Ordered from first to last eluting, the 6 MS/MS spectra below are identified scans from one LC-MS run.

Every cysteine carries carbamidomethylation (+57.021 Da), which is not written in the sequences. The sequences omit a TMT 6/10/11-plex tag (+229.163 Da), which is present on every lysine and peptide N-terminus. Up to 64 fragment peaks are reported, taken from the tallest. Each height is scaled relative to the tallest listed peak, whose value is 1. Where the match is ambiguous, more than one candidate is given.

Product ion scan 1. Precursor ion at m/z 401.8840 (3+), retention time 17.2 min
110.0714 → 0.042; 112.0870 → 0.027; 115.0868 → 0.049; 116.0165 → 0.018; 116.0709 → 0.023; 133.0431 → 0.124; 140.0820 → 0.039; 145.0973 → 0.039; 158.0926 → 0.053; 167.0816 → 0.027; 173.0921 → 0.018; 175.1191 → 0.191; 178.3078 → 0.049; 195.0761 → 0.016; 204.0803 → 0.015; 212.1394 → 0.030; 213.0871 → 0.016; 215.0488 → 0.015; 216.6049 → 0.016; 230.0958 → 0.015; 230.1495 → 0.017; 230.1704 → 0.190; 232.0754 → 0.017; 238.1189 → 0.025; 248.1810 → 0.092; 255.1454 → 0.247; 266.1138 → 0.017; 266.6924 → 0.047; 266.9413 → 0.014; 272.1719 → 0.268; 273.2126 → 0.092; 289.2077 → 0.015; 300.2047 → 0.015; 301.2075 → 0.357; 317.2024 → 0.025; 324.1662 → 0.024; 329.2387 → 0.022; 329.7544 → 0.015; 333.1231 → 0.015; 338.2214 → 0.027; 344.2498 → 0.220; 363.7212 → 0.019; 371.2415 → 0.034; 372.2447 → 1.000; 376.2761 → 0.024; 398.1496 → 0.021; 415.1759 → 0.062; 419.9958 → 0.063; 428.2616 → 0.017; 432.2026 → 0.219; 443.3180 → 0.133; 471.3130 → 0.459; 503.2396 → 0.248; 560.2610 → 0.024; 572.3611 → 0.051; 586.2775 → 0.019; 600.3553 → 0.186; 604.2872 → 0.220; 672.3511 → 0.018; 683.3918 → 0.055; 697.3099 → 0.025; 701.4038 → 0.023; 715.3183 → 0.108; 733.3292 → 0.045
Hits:
* AAVETACPR (near certain, 99%)
Formula: C47[13C]4H87N14[15N]O16S; Backbone bonds with an ion: 8 of 8; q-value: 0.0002
Labelled peaks:
imm. R-NH3	112.0870
imm. C(cam)	133.0431
int TA-CO	145.0973
y1-NH3	158.0926
int TA	173.0921
y1	175.1191
int AC-CO	204.0803
y3^2	216.6049
cleaved tag	230.1704
int AC	232.0754
y2-NH3	255.1454
y2	272.1719
a1	273.2126
b1	301.2075
int TAC	333.1231
a2	344.2498
b2	372.2447
y3-NH3	415.1759
y3	432.2026
a3	443.3180
b3	471.3130
y4	503.2396
a4	572.3611
y5-H2O	586.2775
b4	600.3553
y5	604.2872
b5-H2O	683.3918
b5	701.4038
y6-H2O	715.3183
y6	733.3292

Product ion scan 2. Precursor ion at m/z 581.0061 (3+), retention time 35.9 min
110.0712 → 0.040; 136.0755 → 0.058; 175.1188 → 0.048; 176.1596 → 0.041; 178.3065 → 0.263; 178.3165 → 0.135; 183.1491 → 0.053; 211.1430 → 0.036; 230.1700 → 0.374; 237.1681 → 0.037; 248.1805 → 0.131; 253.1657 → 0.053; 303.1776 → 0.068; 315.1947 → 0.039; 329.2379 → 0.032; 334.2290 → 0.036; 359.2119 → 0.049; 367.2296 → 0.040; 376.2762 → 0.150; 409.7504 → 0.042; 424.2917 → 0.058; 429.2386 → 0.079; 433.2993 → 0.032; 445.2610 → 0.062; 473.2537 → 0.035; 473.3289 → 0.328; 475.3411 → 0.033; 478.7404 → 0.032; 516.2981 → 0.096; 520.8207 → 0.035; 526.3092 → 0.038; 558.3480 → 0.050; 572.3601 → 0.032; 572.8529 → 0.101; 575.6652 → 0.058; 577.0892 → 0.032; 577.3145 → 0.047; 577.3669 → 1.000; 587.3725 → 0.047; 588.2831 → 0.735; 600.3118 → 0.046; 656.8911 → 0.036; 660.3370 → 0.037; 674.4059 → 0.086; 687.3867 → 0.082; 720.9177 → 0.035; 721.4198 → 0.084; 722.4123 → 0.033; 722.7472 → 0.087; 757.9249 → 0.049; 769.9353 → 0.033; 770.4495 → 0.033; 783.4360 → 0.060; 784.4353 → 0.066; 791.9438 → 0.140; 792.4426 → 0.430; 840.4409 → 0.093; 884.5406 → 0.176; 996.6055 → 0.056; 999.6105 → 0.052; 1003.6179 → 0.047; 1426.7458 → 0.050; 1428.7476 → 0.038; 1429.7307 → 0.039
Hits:
* ENDIRPISNPK (near certain, 99%)
Formula: C70[13C]8H131N19[15N]2O23; Backbone bonds with an ion: 9 of 10; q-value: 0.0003
Labelled peaks:
int PI-CO	183.1491
int PI	211.1430
cleaved tag	230.1700
y2^2	237.1681
b1	359.2119
y1	376.2762
b5^2	429.2386
a2	445.2610
b2	473.2537
y2	473.3289
y7^2	520.8207
y8^2	577.3669
y3	587.3725
b3	588.2831
y4	674.4059
b5-NH3	840.4409
y6	884.5406

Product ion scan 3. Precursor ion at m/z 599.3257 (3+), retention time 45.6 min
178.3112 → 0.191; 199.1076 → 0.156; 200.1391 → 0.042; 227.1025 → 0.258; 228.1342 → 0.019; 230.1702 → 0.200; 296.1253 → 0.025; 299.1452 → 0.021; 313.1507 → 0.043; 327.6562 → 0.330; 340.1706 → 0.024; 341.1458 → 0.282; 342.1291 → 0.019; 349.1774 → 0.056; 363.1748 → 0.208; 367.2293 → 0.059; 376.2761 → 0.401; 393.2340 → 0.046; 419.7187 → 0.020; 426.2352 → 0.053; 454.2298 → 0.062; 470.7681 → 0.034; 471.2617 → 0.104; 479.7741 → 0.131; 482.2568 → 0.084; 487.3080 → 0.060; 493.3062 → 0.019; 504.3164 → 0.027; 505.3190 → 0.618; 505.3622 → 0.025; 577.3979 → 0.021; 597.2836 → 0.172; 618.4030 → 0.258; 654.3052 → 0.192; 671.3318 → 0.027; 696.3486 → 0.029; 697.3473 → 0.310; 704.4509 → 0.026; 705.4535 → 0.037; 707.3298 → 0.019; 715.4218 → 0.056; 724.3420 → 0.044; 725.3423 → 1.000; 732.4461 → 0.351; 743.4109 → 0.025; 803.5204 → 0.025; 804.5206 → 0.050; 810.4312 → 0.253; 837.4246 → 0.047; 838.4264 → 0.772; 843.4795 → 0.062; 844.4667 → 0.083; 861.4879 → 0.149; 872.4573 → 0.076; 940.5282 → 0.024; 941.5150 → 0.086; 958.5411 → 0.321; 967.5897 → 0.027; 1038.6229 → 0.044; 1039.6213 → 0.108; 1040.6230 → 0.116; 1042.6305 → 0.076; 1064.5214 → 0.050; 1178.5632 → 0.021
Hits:
* HDDGALPENLEK (near certain, 99%)
Formula: C72[13C]8H128N18[15N]2O26; Backbone bonds with an ion: 11 of 11; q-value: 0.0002
Labelled peaks:
int PE-CO	199.1076
int NL-CO	200.1391
int PE	227.1025
int NL	228.1342
cleaved tag	230.1702
b3^2	299.1452
b4^2	327.6562
int PEN	341.1458
b5^2	363.1748
b1	367.2293
y1	376.2761
b6^2	419.7187
int LPEN	454.2298
y6-H2O^2	470.7681
y6-NH3^2	471.2617
y6^2	479.7741
b2	482.2568
y2-H2O	487.3080
y2	505.3190
b3	597.2836
y3	618.4030
b4	654.3052
a5	697.3473
b5-H2O	707.3298
y4-NH3	715.4218
b5	725.3423
y4	732.4461
a6	810.4312
b6	838.4264
y5-H2O	843.4795
y5-NH3	844.4667
y5	861.4879
y6-H2O	940.5282
y6-NH3	941.5150
y6	958.5411
b8	1064.5214
b9	1178.5632

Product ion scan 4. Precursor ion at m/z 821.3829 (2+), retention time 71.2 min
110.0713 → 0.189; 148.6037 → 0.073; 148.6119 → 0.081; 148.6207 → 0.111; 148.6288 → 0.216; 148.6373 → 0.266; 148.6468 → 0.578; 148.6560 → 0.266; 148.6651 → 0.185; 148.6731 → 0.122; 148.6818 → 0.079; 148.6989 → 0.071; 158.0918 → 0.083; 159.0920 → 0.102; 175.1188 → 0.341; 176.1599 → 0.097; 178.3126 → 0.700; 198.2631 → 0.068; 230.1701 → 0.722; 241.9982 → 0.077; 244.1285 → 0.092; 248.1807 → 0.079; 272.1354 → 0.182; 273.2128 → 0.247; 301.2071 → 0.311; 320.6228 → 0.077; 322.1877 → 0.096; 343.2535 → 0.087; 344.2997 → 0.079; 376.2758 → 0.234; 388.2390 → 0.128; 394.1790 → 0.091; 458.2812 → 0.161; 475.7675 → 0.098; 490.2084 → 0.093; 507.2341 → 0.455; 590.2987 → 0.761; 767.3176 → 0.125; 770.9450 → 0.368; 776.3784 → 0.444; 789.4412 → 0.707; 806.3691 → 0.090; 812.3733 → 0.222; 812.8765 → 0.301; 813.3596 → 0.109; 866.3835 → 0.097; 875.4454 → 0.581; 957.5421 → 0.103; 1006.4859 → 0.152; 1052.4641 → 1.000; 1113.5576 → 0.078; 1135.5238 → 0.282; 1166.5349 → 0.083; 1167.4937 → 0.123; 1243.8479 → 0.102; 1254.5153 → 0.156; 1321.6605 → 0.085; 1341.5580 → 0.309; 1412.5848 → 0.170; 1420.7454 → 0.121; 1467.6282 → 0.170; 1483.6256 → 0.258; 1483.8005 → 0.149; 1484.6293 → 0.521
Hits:
* ASSDWVMESMNR (near certain, 99%)
Formula: C65[13C]4H109N18[15N]O23S2; Backbone bonds with an ion: 9 of 11; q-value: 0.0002
Labelled peaks:
y1-NH3	158.0918
imm. W	159.0920
y1	175.1188
cleaved tag	230.1701
y2-NH3	272.1354
a1	273.2128
b1	301.2071
b2	388.2390
y4-NH3	490.2084
y4	507.2341
b4	590.2987
y6	767.3176
b5	776.3784
precursor-H2O^2	812.3733
precursor-H2O^2 M+1	812.8765
y7	866.3835
b6	875.4454
b7	1006.4859
y8	1052.4641
b8	1135.5238
y9	1167.4937
y10	1254.5153
y11	1341.5580

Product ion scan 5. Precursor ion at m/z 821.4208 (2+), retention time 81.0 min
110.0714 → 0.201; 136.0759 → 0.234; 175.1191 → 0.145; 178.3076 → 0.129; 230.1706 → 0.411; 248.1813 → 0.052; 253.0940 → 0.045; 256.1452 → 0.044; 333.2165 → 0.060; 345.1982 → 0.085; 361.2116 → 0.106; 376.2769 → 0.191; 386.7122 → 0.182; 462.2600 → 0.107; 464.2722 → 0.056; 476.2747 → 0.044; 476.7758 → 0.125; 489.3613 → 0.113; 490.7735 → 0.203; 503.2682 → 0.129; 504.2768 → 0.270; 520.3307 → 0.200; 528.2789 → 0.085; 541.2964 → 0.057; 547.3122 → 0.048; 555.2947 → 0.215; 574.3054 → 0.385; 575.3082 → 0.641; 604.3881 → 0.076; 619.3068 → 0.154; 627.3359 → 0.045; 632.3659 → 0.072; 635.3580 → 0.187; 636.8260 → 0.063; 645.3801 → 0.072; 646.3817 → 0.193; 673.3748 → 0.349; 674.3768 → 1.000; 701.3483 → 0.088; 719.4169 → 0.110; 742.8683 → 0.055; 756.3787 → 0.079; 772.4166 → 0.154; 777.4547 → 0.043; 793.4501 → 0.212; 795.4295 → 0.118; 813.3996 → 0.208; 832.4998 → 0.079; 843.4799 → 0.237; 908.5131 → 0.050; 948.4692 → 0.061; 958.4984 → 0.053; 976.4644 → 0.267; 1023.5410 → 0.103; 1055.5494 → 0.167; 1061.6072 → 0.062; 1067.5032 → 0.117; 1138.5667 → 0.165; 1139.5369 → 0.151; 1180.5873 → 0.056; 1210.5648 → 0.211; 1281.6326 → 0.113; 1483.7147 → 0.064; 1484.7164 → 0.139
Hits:
* MTIGYIDDVTER (near certain, 99%)
Formula: C68[13C]4H117N16[15N]O24S; Backbone bonds with an ion: 9 of 11; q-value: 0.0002
Labelled peaks:
imm. Y	136.0759
y1	175.1191
cleaved tag	230.1706
a1	333.2165
b1	361.2116
b2	462.2600
y4	504.2768
y5	619.3068
b4	632.3659
b5	795.4295
b6	908.5131
b7	1023.5410
y9	1067.5032
b8	1138.5667
y10	1180.5873
y11	1281.6326
Probably co-isolated: YAYEGYYAPVPWHDGSK (3+, m/z 821.08): y1 376.2769, b2 464.2722, y3 520.3307, b3 627.3359, y4 635.3580, b4 756.3787, y5 772.4166, b5 813.3996, y6 958.4984, b6 976.4644, y7 1055.5494, b8 1210.5648

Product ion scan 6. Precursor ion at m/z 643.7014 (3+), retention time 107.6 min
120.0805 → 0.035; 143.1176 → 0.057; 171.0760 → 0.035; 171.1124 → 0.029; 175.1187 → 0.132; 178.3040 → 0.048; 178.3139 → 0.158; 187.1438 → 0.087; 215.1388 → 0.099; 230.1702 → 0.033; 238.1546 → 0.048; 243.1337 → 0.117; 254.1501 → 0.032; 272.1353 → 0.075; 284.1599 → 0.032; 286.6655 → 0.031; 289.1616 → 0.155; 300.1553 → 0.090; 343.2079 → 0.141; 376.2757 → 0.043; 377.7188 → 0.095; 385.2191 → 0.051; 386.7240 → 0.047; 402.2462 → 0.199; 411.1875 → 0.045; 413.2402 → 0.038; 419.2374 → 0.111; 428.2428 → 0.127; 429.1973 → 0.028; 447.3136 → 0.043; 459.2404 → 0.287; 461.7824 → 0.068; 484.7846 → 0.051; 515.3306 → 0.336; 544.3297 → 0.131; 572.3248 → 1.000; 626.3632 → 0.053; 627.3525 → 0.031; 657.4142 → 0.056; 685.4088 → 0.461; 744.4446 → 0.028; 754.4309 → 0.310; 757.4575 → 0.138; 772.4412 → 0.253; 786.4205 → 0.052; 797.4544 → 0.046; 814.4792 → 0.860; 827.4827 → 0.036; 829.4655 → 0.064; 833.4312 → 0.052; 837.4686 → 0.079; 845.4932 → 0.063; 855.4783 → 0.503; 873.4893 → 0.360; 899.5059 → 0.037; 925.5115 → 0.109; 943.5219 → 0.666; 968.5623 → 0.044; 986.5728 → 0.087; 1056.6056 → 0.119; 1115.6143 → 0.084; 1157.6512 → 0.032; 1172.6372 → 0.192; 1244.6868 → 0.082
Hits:
* DNLLSTLEGIEILNR (near certain, 99%)
Formula: C81[13C]4H146N21[15N]O28; Backbone bonds with an ion: 12 of 14; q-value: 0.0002
Labelled peaks:
int GI-CO	143.1176
int GI	171.1124
y1	175.1187
int TL-CO	187.1438
int TL	215.1388
cleaved tag	230.1702
int LE	243.1337
y2-NH3	272.1353
y2	289.1616
int LEG	300.1553
y3-NH3	385.2191
y3	402.2462
int LEGI	413.2402
int EGIE	429.1973
b2	459.2404
y4	515.3306
a3	544.3297
b3	572.3248
y5-H2O	626.3632
y5-NH3	627.3525
a4	657.4142
b4	685.4088
a5	744.4446
b5-H2O	754.4309
y6	757.4575
b5	772.4412
y7-NH3	797.4544
y7	814.4792
a6	845.4932
b6-H2O	855.4783
b6	873.4893
y8-H2O	925.5115
y8	943.5219
b7-H2O	968.5623
b7	986.5728
y9	1056.6056
b8	1115.6143
y10	1157.6512
b9	1172.6372
y11	1244.6868

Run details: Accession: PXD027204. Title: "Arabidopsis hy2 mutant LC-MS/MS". The sample derives from Arabidopsis thaliana. Experimental condition: strain: Col-4; material: seedlings; genotype: wild type; medium: half-strength Murashige and Skoog, 1% sucrose, agar; fraction: 5. Protein digestion was performed with trypsin. Instrument: Orbitrap Fusion Lumos, HCD.